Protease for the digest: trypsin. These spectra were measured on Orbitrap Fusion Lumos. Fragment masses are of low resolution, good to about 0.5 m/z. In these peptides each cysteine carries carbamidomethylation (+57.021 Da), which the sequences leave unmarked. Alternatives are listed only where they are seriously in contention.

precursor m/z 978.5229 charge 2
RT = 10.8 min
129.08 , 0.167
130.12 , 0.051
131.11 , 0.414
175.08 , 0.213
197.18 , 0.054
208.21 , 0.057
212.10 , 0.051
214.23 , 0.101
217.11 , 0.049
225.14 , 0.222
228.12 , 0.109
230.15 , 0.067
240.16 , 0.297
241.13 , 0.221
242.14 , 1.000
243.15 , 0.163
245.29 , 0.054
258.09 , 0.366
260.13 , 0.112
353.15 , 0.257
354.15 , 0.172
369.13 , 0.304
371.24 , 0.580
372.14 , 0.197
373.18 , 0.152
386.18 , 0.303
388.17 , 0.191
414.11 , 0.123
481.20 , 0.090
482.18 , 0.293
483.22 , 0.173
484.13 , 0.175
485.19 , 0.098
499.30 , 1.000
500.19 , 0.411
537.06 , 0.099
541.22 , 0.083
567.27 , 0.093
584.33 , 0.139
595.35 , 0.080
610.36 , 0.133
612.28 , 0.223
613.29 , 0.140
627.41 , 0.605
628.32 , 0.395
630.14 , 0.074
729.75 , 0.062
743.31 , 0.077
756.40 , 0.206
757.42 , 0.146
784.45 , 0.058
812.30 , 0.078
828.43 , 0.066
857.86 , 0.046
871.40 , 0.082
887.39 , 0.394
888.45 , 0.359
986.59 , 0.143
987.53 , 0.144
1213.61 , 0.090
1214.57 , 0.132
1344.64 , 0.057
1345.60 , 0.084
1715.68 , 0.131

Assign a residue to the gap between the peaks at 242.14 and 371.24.
A gap of 129.10 fits glutamate (E), residue mass 129.04.

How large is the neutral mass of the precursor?
With 1.00728 as the proton mass, (m/z − 1.00728) × 2 = 1955.031 Da.

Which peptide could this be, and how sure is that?
LQEQLMGAVVMEKPNIR, confident, 99%

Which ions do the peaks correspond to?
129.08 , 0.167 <?>
130.12 , 0.051 <?>
131.11 , 0.414 <?>
175.08 , 0.213 <y1>
197.18 , 0.054 <?>
208.21 , 0.057 <?>
212.10 , 0.051 <?>
214.23 , 0.101 <a2>
217.11 , 0.049 <?>
225.14 , 0.222 <b2-NH3>
228.12 , 0.109 <?>
230.15 , 0.067 <?>
240.16 , 0.297 <?>
241.13 , 0.221 <?>
242.14 , 1.000 <b2>
243.15 , 0.163 <?>
245.29 , 0.054 <?>
258.09 , 0.366 <?>
260.13 , 0.112 <?>
353.15 , 0.257 <b3-H2O>
354.15 , 0.172 <?>
369.13 , 0.304 <?>
371.24 , 0.580 <b3>
372.14 , 0.197 <b3 iso1>
373.18 , 0.152 <?>
386.18 , 0.303 <?>
388.17 , 0.191 <?>
414.11 , 0.123 <?>
481.20 , 0.090 <b4-H2O>
482.18 , 0.293 <b4-NH3>
483.22 , 0.173 <?>
484.13 , 0.175 <?>
485.19 , 0.098 <?>
499.30 , 1.000 <y4>
500.19 , 0.411 <y4 iso1>
537.06 , 0.099 <?>
541.22 , 0.083 <?>
567.27 , 0.093 <?>
584.33 , 0.139 <a5>
595.35 , 0.080 <b5-NH3>
610.36 , 0.133 <y5-NH3>
612.28 , 0.223 <b5>
613.29 , 0.140 <?>
627.41 , 0.605 <y5>
628.32 , 0.395 <?>
630.14 , 0.074 <?>
729.75 , 0.062 <?>
743.31 , 0.077 <b6>
756.40 , 0.206 <y6>
757.42 , 0.146 <?>
784.45 , 0.058 <y14-H2O++>
812.30 , 0.078 <?>
828.43 , 0.066 <?>
857.86 , 0.046 <y15++>
871.40 , 0.082 <b8>
887.39 , 0.394 <y7>
888.45 , 0.359 <?>
986.59 , 0.143 <y8>
987.53 , 0.144 <?>
1213.61 , 0.090 <y11>
1214.57 , 0.132 <?>
1344.64 , 0.057 <y12>
1345.60 , 0.084 <?>
1715.68 , 0.131 <?>